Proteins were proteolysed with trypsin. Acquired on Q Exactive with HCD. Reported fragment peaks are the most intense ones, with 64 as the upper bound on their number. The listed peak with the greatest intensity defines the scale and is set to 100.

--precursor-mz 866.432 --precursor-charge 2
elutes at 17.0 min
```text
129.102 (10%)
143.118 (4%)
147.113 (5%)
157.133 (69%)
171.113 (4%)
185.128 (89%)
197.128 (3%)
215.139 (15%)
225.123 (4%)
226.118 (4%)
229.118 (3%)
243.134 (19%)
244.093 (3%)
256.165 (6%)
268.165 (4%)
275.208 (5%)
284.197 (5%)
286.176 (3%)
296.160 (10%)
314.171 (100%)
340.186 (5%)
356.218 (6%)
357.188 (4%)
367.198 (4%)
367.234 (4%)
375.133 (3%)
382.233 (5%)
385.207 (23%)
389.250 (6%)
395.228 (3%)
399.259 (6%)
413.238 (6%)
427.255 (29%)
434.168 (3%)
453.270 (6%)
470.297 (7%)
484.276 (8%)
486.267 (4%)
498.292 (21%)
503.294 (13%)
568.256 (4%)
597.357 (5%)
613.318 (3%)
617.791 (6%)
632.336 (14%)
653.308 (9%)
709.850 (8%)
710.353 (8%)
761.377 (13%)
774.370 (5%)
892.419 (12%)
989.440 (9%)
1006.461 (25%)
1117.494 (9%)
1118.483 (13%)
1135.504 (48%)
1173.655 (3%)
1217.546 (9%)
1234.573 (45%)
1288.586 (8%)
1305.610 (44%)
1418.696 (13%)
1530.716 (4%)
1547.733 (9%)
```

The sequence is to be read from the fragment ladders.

The precursor is at m/z 866.432, its charge is 2+, and its neutral mass is 1730.849 Da.

y-ion series, C-terminus onward, starting at 19.018 (water plus a proton):
y1 147.113: +128.095 = K
y2 275.208: +128.095 = K
y3 389.250: +114.042 = N
y4 503.294: +114.044 = N
y5 632.336: +129.042 = E
y6 761.377: +129.041 = E
y7 892.419: +131.042 = M
y8 1006.461: +114.042 = N
y9 1135.504: +129.043 = E
y10 1234.573: +99.069 = V
y11 1305.610: +71.037 = A
y12 1418.696: +113.086 = L/I
y13 1547.733: +129.037 = E
Difference between MH+ and the last y ion: 184.12 = a gap, perhaps A + L/I

With a proton (1.007) as the starting point, the b ladder from the N-terminus reads:
b2 185.128: +184.121 = a gap, perhaps A + L/I
b3 314.171: +129.043 = E
b4 427.255: +113.084 = L/I
b5 498.292: +71.037 = A
b6 597.357: +99.065 = V

Result: [184.121 Da]ELAVENMEENNKK, incomplete where a mass is shown. Read L as L or I.

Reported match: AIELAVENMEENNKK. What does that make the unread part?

The gap of 184.121 is AI, calculated 184.121.
Total: 1730.851 Da calculated, 1730.849 Da from the precursor.

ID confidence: 99%
Peaks accounted for: y1-H2O (129.102), int AV-CO (143.118), y1 (147.113), a2 (157.133), int AV (171.113), b2 (185.128), int IE-CO (215.139), int IE-H2O (225.123), int VE (229.118), int IE (243.134), int EN (244.093), y2 (275.208), int LAV (284.197), a3 (286.176), b3-H2O (296.160), b3 (314.171), int IEL (356.218), int NNK (357.188), int ENM (375.133), y3 (389.250), a4 (399.259), int ELAV (413.238), b4 (427.255), a5 (470.297), y4-NH3 (486.267), b5 (498.292), y4 (503.294), y9 2+ (568.256), b6 (597.357), y10 2+ (617.791), y5 (632.336), y11 2+ (653.308), y12 2+ (709.850), y12 2+ 13C (710.353), y6 (761.377), y13 2+ (774.370), y7 (892.419), y8-NH3 (989.440), y8 (1006.461), y9-H2O (1117.494), y9-NH3 (1118.483), y9 (1135.504), y10-NH3 (1217.546), y10 (1234.573), y11-NH3 (1288.586), y11 (1305.610), y12 (1418.696), y13-NH3 (1530.716), y13 (1547.733)